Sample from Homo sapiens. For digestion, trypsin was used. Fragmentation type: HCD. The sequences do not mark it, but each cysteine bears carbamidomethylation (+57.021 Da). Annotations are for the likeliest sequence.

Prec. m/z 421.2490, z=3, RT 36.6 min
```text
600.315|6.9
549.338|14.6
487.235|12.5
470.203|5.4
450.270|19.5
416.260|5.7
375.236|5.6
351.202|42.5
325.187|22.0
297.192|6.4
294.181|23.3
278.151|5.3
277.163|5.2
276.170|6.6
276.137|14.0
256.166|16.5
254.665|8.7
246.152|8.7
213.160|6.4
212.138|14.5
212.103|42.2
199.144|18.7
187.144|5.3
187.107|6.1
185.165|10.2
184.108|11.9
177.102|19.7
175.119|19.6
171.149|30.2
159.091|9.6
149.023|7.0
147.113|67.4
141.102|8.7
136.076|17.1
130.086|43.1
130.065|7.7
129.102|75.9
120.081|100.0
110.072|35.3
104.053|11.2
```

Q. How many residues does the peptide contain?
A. 11 residues long.

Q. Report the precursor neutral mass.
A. It comes to 1260.725 Da, via (m/z − 1.00728) × 3.

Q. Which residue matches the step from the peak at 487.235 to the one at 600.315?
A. Gap: 113.080 | Match: leucine or isoleucine (L/I) | Residue mass: 113.084

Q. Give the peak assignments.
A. {"147.113": "y1+ +K", "294.181": "y2+ +F", "351.202": "y3+ +G", "450.270": "y4+ +V", "549.338": "y5+ +V", "276.137": "b2+ +M[Oxidation]K", "487.235": "b4+ +PN", "600.315": "b5+ +I", "129.102": "y1-H2O+", "130.086": "y1-NH3+", "276.170": "y2-H2O+", "212.138": "b2-CH4SO+", "470.203": "b4-NH3+", "171.149": "VV-CO internal", "184.108": "PN-CO internal", "185.165": "LV-CO internal", "199.144": "VV internal", "212.103": "PN internal", "213.160": "LV internal", "256.166": "VVG internal", "325.187": "PNI internal", "104.053": "Imm-M", "120.081": "Imm-F"}

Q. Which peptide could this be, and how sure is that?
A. M[Oxidation]KPNILVVGFK
P(correct): 0.99

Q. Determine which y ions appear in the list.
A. y1, y2, y3, y4 and y5.

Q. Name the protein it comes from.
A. Solute carrier family 12 member 3 (SLC12A3, P55017), residues 733 to 743.